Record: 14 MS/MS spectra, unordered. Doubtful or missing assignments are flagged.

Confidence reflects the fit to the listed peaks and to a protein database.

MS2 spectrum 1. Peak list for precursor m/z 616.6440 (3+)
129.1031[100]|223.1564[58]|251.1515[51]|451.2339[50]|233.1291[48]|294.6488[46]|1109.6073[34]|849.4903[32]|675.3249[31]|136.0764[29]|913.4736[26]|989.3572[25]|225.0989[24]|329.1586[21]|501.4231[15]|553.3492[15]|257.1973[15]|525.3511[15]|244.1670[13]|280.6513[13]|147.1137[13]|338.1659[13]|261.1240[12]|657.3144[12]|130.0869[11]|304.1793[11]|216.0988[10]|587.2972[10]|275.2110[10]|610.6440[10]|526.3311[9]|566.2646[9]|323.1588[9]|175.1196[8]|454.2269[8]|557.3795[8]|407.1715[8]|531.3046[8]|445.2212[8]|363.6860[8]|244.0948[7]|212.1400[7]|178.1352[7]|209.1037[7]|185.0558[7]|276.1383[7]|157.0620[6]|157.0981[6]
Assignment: HLAEHSPYYEAM[+15.9949]KKK
Est. probability: 0.99
Competing matches: none close
Modifications: oxidation on M12; Source protein: Heat shock protein 75 kDa, mitochondrial (TRAP1, Q12931); Precursor neutral mass: 1846.910 Da
Interpreted peaks:
y1-H2O 129.1031
y1-NH3 130.0869
Y immonium 136.0764
y1 147.1137
a2 223.1564
internal HS 225.0989
internal PY-CO 233.1291
b2 251.1515
y2-H2O 257.1973
internal PY 261.1240
y2 275.2110
internal M[+15.9949]K 276.1383
b5²⁺ 294.6488
b3-H2O 304.1793
b6-H2O²⁺ 329.1586
b6²⁺ 338.1659
b4 451.2339
y5-CH4SO 557.3795
y9²⁺ 587.2972
parent-H2O³⁺ 610.6440
b6-H2O 657.3144
b6 675.3249
y7-CH4SO 849.4903
y7 913.4736
y9-CH4SO 1109.6073

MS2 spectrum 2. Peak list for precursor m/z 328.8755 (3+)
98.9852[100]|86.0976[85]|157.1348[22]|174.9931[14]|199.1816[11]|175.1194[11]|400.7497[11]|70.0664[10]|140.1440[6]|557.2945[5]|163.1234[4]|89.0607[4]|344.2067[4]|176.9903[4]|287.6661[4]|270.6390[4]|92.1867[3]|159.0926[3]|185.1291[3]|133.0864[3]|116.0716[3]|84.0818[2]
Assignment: ALLLWGRR
Est. probability: 0.98
Competing matches: none close
Modifications: none; Source protein: Heat shock protein 75 kDa, mitochondrial (TRAP1, Q12931); Precursor neutral mass: 983.605 Da
Interpreted peaks:
L/I immonium 86.0976
a2 157.1348
W immonium 159.0926
y1 175.1194
b2 185.1291
y4²⁺ 287.6661
y5²⁺ 344.2067
y6²⁺ 400.7497
y4-NH3 557.2945

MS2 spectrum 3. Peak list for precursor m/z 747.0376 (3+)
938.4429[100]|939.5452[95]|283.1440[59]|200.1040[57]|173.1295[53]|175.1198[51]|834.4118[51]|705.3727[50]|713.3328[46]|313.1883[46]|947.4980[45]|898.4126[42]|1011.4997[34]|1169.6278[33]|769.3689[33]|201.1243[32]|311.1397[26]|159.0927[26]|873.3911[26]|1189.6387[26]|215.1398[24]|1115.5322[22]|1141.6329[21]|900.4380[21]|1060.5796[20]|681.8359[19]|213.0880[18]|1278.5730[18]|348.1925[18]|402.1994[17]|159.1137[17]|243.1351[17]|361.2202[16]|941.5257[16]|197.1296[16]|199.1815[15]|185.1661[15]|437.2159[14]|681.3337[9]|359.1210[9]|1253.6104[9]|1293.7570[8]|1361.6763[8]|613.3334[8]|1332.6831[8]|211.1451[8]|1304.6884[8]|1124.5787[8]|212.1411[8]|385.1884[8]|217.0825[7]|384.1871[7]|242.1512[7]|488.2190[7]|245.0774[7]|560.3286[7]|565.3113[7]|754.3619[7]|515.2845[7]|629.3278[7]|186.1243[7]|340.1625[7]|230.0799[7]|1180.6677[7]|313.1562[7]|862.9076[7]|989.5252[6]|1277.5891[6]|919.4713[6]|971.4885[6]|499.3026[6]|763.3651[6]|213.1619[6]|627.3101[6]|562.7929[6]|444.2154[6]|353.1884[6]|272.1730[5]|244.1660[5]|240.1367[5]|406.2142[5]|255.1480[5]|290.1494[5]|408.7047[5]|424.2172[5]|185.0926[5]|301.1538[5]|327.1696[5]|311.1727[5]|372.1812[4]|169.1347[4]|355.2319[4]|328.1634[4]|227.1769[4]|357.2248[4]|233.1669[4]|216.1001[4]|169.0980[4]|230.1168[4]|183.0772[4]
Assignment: DGKTLNDELEIIEGM[+15.9949]KFDR
Est. probability: 0.99
Competing matches: none close
Modifications: oxidation on M15; Source protein: 60 kDa heat shock protein, mitochondrial (HSPD1, P10809); Precursor neutral mass: 2238.091 Da
Interpreted peaks:
y1 175.1198
b3-H2O 283.1440
y2 290.1494
b3 301.1538
y6-CH4SO²⁺ 353.1884
internal NDE 359.1210
b4-H2O 384.1871
y6²⁺ 385.1884
b4 402.1994
y3 437.2159
b5 515.2845
y9²⁺ 562.7929
y4 565.3113
y10²⁺ 627.3101
b6 629.3278
y6-CH4SO 705.3727
y6 769.3689
y7-CH4SO 834.4118
y14²⁺ 862.9076
b8 873.3911
y7 898.4126
y8-CH4SO 947.4980
y8 1011.4997
y9-CH4SO 1060.5796
b10 1115.5322
y9 1124.5787
y10 1253.6104

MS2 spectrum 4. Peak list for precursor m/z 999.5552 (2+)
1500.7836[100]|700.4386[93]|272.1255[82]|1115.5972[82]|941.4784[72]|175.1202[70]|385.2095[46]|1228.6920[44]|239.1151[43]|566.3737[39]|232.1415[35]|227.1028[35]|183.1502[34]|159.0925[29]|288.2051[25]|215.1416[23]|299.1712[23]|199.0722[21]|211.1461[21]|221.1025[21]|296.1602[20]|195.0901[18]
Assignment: AAELIANSLATAGDGLIELR
Est. probability: 0.90
Competing matches: none close
Modifications: none; Source protein: Prohibitin 1 (PHB1, P35232); Precursor neutral mass: 1997.096 Da
Interpreted peaks:
y1 175.1202
b3 272.1255
y2 288.2051
internal IAN 299.1712
b4 385.2095
y6 700.4386
y11 1115.5972
y12 1228.6920

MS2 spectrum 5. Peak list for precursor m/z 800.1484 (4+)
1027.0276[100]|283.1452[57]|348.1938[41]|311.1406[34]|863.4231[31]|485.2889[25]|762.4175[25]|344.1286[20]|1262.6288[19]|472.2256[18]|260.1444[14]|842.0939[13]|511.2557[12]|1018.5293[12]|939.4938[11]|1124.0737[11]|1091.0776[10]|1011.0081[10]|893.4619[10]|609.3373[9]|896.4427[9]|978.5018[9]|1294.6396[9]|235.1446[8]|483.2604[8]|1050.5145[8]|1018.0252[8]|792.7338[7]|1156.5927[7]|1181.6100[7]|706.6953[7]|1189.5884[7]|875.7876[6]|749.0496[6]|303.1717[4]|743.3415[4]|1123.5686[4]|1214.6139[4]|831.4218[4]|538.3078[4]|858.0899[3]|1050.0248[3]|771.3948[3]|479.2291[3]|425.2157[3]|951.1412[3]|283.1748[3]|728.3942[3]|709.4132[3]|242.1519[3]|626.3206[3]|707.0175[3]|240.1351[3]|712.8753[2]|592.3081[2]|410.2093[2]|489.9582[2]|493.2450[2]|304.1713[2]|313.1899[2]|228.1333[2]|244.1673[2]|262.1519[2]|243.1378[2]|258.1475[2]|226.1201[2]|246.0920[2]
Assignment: SIFYVPDMKPSM[+15.9949]FDVSRELGSSVALYSR
Est. probability: 0.55
Competing matches: SIFYVPDM[+15.9949]KPSMFDVSRELGSSVALYSR (confidence 0.45)
Source protein: Heat shock protein 75 kDa, mitochondrial (TRAP1, Q12931); Precursor neutral mass: 3196.564 Da
Interpreted peaks (top candidate):
internal LGS-H2O 240.1351
internal LGS 258.1475
y2 262.1519
internal KPS 313.1899
internal PDM 344.1286
b3 348.1938
internal FYV 410.2093
y3 425.2157
internal PDMK 472.2256
a4 483.2604
b4-H2O 493.2450
b4 511.2557
y4 538.3078
b5-H2O 592.3081
y5 609.3373
y13²⁺ 712.8753
y20³⁺ 749.0496
y14²⁺ 762.4175
y21³⁺ 792.7338
y23³⁺ 863.4231
y16²⁺ 893.4619
y24³⁺ 896.4427
y9 939.4938
y19-H2O²⁺ 1050.0248
y19-NH3²⁺ 1050.5145
y11 1181.6100
y23-CH4SO²⁺ 1262.6288
y23²⁺ 1294.6396

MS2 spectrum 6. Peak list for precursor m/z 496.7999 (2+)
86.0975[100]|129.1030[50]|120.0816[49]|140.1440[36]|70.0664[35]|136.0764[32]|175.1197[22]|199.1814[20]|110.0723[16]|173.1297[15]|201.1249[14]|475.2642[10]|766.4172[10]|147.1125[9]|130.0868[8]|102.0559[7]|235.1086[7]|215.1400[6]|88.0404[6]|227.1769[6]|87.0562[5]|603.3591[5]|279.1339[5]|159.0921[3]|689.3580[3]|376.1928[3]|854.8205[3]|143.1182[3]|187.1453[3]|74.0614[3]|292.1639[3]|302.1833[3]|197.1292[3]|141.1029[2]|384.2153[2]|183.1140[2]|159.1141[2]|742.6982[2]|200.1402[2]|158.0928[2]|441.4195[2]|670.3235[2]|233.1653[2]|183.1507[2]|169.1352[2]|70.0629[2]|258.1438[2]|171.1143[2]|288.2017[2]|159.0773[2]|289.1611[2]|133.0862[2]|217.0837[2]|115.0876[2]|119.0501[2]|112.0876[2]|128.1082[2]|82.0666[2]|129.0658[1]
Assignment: LIYKVSNR
Est. probability: 0.99
Competing matches: none close
Modifications: none; Precursor neutral mass: 991.585 Da
Interpreted peaks:
L/I immonium 86.0975
N immonium 87.0562
R-NH3 immonium 112.0876
Y immonium 136.0764
y1-NH3 158.0928
y1 175.1197
a2 199.1814
b2 227.1769
y2 289.1611
y5²⁺ 302.1833
y3 376.1928
y4 475.2642
y5 603.3591
y6 766.4172

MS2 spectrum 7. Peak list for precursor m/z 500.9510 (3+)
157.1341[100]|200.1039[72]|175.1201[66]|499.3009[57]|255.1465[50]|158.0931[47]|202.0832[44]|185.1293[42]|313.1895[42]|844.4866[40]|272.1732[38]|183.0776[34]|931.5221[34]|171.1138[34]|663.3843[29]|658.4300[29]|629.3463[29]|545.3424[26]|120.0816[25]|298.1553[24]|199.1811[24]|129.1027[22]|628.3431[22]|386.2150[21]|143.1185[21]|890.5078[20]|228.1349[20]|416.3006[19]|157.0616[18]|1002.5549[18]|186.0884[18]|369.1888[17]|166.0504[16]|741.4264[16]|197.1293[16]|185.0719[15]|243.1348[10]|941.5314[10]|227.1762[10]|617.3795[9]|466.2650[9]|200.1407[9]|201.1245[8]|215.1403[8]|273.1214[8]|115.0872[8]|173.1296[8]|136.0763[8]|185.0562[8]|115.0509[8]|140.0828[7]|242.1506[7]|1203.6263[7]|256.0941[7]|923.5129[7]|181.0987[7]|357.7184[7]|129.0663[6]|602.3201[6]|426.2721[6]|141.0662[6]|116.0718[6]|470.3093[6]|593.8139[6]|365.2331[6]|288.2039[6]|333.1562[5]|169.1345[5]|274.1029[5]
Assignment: NILGTATWAERLR
Est. probability: 0.90
Competing matches: none close
Modifications: none; Source protein: Olfactory receptor 51Q1 (OR51Q1, Q8NH59); Precursor neutral mass: 1499.831 Da
Interpreted peaks:
y1-NH3 158.0931
y1 175.1201
a2 200.1407
b2 228.1349
y2 288.2039
y7²⁺ 466.2650
y11-H2O²⁺ 628.3431
y7 931.5221
y8 1002.5549

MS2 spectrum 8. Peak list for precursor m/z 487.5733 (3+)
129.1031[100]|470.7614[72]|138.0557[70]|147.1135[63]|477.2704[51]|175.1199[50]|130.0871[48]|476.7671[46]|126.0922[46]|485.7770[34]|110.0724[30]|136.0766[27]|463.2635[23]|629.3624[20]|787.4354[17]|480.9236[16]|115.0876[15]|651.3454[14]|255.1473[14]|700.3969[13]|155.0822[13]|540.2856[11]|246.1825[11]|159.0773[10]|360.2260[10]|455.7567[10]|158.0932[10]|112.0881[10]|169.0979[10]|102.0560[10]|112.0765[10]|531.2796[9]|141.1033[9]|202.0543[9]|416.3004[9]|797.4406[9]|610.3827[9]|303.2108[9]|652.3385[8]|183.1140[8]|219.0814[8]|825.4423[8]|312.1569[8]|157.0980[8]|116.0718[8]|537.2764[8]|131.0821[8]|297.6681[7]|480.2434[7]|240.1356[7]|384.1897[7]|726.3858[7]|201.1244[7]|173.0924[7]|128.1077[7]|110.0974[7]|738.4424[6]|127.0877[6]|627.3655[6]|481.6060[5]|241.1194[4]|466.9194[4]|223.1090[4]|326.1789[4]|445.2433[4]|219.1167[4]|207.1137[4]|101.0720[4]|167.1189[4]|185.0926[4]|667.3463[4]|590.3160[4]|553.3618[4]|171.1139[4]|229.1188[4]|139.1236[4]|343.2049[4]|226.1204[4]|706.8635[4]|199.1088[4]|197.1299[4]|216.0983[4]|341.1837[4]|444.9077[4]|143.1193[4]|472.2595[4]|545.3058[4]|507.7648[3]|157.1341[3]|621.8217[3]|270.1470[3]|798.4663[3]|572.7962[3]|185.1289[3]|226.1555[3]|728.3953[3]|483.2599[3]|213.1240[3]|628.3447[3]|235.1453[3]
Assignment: AM[+15.9949]VEEM[+15.9949]QGHLKR
Est. probability: 0.90
Competing matches: none close
Modifications: oxidation on M2 and oxidation on M6; Source protein: Transducin beta-like protein 2 (TBL2, Q9Y4P3); Precursor neutral mass: 1459.698 Da
Interpreted peaks:
Q immonium 101.0720
E immonium 102.0560
H immonium 110.0724
R-NH3 immonium 112.0881
b2-CH4SO 155.0822
y1-NH3 158.0932
y1 175.1199
b2 219.0814
y3 416.3004
y8²⁺ 507.7648
y4 553.3618
y5 610.3827
y10²⁺ 621.8217
y6 738.4424

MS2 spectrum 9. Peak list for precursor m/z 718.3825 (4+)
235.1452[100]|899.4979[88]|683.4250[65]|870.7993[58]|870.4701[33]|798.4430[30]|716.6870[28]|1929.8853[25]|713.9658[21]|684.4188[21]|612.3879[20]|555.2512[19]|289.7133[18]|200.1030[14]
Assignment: YVAQAHDKPRYTLHYKTDAPLNIR
Est. probability: 0.60
Competing matches: anything else (confidence 0.40)
Precursor neutral mass: 2869.501 Da
Interpreted peaks:
internal AQ 200.1030
a2 235.1452
y5 612.3879
y6 683.4250
y7 798.4430
y8 899.4979

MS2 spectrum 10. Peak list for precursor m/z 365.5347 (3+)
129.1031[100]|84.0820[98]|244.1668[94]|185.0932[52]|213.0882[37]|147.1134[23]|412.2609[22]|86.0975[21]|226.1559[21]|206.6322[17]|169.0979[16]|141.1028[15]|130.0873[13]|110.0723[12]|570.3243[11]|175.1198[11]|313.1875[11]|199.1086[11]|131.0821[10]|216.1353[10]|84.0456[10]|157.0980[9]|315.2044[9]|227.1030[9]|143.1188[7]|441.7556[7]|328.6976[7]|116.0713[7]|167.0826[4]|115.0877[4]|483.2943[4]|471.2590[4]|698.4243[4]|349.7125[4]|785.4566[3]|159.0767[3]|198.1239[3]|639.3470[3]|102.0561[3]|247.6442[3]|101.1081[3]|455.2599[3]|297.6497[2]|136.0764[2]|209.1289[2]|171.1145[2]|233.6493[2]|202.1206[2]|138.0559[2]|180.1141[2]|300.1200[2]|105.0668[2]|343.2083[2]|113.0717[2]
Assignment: PDPSKSAPAPK
Est. probability: 0.99
Competing matches: none close
Modifications: none; Source protein: Histone H2B type 3-B (H2BC26, Q8N257); Precursor neutral mass: 1093.582 Da
Interpreted peaks:
K-NH3 immonium 84.0820
K immonium 101.1081
y1-H2O 129.1031
y1-NH3 130.0873
internal SA-CO 131.0821
internal AP-CO 141.1028
y1 147.1134
internal SA 159.0767
internal AP 169.0979
a2 185.0932
internal SK-H2O 198.1239
y4²⁺ 206.6322
b2 213.0882
internal SK 216.1353
y2-H2O 226.1559
y2 244.1668
b6-H2O²⁺ 297.6497
internal DPS 300.1200
internal PSK 313.1875
y3 315.2044
y7²⁺ 349.7125
y4 412.2609
y9²⁺ 441.7556
internal PSKSA 471.2590
y5 483.2943
y6 570.3243
y7 698.4243
y8 785.4566

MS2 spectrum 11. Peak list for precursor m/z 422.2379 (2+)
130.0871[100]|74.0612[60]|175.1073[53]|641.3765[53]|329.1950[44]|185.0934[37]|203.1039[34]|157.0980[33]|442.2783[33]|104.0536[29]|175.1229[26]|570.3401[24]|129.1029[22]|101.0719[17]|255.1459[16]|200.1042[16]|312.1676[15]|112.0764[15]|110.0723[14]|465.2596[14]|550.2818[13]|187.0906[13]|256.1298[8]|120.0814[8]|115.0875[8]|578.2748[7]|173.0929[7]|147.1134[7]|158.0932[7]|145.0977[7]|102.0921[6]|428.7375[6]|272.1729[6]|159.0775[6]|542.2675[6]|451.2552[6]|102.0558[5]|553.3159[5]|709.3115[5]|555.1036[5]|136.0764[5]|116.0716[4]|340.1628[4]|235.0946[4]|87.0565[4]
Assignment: TTAQLGPR
Est. probability: 0.99
Competing matches: none close
Modifications: none; Source protein: Heat shock protein 75 kDa, mitochondrial (TRAP1, Q12931); Precursor neutral mass: 842.461 Da
Interpreted peaks:
a1 74.0612
Q immonium 101.0719
internal TA-CO 145.0977
y1-NH3 158.0932
internal TA 173.0929
a2 175.1073
b2-H2O 185.0934
internal AQ 200.1042
b2 203.1039
y2-NH3 255.1459
b3-H2O 256.1298
y2 272.1729
y3-NH3 312.1676
y3 329.1950
y4 442.2783
y5-NH3 553.3159
y5 570.3401
y6 641.3765

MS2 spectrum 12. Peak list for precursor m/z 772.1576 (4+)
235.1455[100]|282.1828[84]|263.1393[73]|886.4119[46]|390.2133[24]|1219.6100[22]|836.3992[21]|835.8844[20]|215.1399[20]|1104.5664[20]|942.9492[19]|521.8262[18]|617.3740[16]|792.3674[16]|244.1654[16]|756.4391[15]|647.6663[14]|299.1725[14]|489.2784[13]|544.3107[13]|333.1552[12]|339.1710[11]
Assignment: VYVPALIFGQLLTSSNYDDDEKKVTGGR
Est. probability: 0.90
Competing matches: none close
Modifications: none; Source protein: DNA topoisomerase 2-beta (TOP2B, Q02880); Precursor neutral mass: 3084.601 Da
Interpreted peaks:
internal LT 215.1399
a2 235.1455
b2 263.1393
internal PAL 282.1828
internal GQL 299.1725
internal FGQ 333.1552
y4 390.2133
y5 489.2784
y6 617.3740
y14²⁺ 792.3674
y15²⁺ 835.8844
y16²⁺ 886.4119
y17²⁺ 942.9492
y10 1104.5664

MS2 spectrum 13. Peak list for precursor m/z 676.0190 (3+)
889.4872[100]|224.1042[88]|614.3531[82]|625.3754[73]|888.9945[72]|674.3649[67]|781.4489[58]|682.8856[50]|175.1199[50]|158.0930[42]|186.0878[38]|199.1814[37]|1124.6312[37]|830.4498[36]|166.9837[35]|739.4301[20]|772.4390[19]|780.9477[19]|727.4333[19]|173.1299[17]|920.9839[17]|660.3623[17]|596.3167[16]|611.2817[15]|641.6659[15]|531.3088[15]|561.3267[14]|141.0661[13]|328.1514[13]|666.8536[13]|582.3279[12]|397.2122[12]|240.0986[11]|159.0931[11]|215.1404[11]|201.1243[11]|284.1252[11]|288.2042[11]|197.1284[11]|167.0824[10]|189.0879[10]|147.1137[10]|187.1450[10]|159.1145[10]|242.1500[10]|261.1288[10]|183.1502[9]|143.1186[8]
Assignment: NASEM[+15.9949]IDKLTLTFNRTR
Est. probability: 0.90
Competing matches: none close
Modifications: oxidation on M5; Source protein: ATP synthase F(1) complex subunit gamma, mitochondrial (ATP5F1C, P36542); Precursor neutral mass: 2025.035 Da
Interpreted peaks:
a2 158.0930
y1 175.1199
b2 186.0878
y9²⁺ 561.3267
y10²⁺ 625.3754
y11²⁺ 682.8856
y12²⁺ 739.4301
y15²⁺ 920.9839

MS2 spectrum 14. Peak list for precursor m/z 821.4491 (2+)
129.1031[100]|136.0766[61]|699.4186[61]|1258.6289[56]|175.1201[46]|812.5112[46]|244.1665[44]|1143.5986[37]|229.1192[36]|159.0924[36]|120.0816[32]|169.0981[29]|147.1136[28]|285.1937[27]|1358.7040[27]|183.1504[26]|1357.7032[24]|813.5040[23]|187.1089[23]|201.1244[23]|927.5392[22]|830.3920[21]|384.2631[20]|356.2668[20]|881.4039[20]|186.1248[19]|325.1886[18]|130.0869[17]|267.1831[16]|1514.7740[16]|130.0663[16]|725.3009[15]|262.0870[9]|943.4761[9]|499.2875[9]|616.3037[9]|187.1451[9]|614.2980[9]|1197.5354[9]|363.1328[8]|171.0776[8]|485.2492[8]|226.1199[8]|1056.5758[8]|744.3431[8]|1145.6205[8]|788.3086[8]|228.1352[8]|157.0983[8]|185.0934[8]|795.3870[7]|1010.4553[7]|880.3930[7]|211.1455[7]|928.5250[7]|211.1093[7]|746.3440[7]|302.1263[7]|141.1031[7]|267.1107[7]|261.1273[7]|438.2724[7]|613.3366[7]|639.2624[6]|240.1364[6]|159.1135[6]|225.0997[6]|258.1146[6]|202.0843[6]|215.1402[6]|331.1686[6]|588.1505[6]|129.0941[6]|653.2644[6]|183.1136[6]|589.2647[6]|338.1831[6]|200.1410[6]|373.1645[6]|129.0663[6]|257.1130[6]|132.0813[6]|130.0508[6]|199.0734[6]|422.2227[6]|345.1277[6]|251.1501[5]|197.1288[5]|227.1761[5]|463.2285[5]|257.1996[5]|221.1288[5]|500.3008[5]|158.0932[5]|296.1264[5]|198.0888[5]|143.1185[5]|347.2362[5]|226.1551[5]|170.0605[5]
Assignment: no reliable match
Precursor neutral mass: 1640.884 Da

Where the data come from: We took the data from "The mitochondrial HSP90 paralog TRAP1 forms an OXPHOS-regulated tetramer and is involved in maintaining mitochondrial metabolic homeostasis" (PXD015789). Derived from Homo sapiens. HEK293T cells transfected with TRAP1 constructs; mitochondrial lysate immunoprecipitation; SDS-PAGE (4-12%), in-gel trypsin digestion of two fractions; nanoLC (UltiMate 3000, PicoFrit, 3-36% acetonitrile gradient) on Q Exactive. The digestion used trypsin. For these measurements the instrument was Q Exactive and fragmentation was done by HCD.